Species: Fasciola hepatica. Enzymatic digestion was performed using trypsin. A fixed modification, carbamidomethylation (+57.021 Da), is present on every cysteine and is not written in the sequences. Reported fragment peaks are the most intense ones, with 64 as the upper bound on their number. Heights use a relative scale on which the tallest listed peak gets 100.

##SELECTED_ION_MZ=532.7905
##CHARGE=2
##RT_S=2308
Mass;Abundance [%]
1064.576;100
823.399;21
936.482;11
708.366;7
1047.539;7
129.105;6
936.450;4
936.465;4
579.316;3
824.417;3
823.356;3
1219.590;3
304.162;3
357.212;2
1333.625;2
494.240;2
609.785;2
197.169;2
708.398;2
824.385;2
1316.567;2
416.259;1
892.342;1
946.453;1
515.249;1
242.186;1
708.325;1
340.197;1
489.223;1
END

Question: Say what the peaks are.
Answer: 416.259: y3, 579.316: y4, 708.366: y5, 823.399: y6, 936.482: y7, 242.186: b2, 357.212: b3, 1064.576: precursor

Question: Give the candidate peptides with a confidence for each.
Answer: {"KIDEYLQR": "99%"}

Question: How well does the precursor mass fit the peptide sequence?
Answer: The computed m/z is 532.7904; the error is therefore +0.2 ppm.

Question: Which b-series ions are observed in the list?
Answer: b2 and b3.